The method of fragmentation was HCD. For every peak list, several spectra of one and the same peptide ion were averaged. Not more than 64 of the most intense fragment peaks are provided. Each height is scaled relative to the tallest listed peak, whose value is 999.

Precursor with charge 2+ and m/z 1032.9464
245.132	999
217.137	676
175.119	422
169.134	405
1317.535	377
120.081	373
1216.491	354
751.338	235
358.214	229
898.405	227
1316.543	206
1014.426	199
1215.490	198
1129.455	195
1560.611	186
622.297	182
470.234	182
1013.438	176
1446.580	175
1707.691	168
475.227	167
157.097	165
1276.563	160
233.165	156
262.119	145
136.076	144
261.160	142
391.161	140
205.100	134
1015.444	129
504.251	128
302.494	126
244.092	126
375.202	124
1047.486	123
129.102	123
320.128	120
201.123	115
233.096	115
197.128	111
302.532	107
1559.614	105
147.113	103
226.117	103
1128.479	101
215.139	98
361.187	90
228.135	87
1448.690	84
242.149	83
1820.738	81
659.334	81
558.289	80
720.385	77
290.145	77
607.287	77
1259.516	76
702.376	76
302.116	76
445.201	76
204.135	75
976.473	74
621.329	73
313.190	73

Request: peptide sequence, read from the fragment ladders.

The precursor's neutral mass is 2063.878 Da, given m/z 1032.9464 and charge 2+.

The y-ion series, read from the C-terminus, with a start of 19.018 (water plus a proton):
y1 175.119: +156.101 = R
y2 290.145: +115.026 = D
y3 361.187: +71.042 = A
y4 475.227: +114.040 = N
y5 622.297: +147.070 = F
y6 751.338: +129.041 = E
y7 898.405: +147.067 = F
y8 1013.438: +115.033 = D
y9 1128.479: +115.041 = D
y11 1316.543: +188.064 = tentatively G + M, or S + T, order unknown
y13 1560.611: +244.068 = tentatively D + E, order unknown
y14 1707.691: +147.080 = F
The last y ion falls 357.19 short of MH+, which corresponds to a stretch that the mass alone does not identify

The b-ion series, read from the N-terminus, with a start of 1.007 (one proton):
b2 245.132: +244.125 = tentatively F + P, or L/I + M, order unknown
b3 358.214: +113.082 = L/I

Result: [gap 244.125]LF[gap 244.068][gap 188.064]DDFEFNADR, incomplete where a mass is shown. L stands for leucine or isoleucine, which have the same mass.

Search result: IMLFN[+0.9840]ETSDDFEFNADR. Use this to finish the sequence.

244.125: IM, 244.125 by calculation
244.068: N[+0.9840]E, 244.070 by calculation
188.064: TS, 188.080 by calculation
Total: 2063.878 Da calculated, 2063.878 Da from the precursor.

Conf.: secure, 99%
Fragment matches: 120.081 [immonium F]; 175.119 [y1]; 217.137 [a2]; 233.165 [int(LF-CO)]; 245.132 [b2]; 261.160 [int(LF)]; 262.119 [int(FN)]; 290.145 [y2]; 358.214 [b3]; 361.187 [y3]; 391.161 [int(EFN)]; 475.227 [y4]; 622.297 [y5]; 751.338 [y6]; 898.405 [y7]; 1013.438 [y8]; 1014.426 [y8 13C]; 1015.444 [y8 13C2]; 1128.479 [y9]; 1215.490 [y10]; 1316.543 [y11]; 1560.611 [y13]; 1707.691 [y14]; 1820.738 [y15]